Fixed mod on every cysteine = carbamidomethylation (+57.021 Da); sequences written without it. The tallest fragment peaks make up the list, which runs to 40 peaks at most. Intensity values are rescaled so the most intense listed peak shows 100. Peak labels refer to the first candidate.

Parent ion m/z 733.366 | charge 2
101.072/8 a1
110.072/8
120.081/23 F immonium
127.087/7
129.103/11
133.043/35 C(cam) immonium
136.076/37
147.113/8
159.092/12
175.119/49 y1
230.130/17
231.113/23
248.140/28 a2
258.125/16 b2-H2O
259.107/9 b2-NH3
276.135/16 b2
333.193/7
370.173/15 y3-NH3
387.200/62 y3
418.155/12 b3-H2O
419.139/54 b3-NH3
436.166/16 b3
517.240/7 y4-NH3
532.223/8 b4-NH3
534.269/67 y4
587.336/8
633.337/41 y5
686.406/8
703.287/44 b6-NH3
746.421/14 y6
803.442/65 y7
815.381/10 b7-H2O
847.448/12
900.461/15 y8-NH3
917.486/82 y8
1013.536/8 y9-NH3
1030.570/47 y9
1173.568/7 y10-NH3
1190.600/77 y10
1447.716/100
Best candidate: QFCLNGLVFPDR - 0.99
PTMs: only the fixed ones
Theoretical neutral mass: 1464.7184 Da
Share of listed intensity explained: 76%
Bond coverage: 9 of 11
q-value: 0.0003
Order not fixed by the main ion series: Q1-F2, P10-D11

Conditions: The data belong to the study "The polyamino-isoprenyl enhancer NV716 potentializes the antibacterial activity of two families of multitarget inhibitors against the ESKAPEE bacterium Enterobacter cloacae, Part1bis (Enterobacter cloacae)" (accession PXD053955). Source organism: Enterobacter cloacae. Conditions of this sample: strain: ATCC 23355; material: cell lysate; extract: streptavidin enrichment of click-labelled proteins. The proteins had been digested by trypsin. The instrument used was Q Exactive Plus. Where isotope peaks gave a fragment's charge, it was converted to its singly charged m/z.